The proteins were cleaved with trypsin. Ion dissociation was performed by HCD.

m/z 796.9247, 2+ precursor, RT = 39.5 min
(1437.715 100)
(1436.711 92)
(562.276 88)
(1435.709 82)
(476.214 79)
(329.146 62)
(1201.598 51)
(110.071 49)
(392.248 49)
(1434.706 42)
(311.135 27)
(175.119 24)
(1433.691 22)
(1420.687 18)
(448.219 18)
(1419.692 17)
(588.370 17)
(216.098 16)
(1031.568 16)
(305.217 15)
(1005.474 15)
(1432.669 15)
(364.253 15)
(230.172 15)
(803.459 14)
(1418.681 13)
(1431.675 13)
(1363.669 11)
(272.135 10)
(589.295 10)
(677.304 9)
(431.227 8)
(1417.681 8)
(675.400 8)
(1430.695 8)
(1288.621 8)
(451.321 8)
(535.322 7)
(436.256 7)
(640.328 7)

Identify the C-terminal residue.
It is arginine (R).

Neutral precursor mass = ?
First m/z − 1.00728, then × 2: 1591.835 Da.

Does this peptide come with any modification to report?
Yes, the peptide carries a TMTpro tag on the N-terminus and carbamidomethylation on C8.

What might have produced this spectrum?
(tmtpro)-SPVSQLDC(cam)LNR (prob. 99%)

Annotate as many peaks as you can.
y1	175.119
y4	562.276
y5	677.304
y8	1005.474
y10	1201.598
b1	392.248
b3	588.370
b4	675.400
b5	803.459
b7	1031.568
y2-NH3	272.135
a1	364.253
int PVSQLD	640.328
intact tag	305.217

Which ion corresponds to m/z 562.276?
At m/z 562.276 the ion is y4, which denotes the last 4 residues (CLNR), charge 1+.

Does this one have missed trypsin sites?
None present.

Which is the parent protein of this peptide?
Transducin-like enhancer protein 1 (TLE1, Q04724), residues 519 to 529; the same sequence is also encoded elsewhere (other genes: 1).

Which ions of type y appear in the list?
y1, y4, y5, y8 and y10.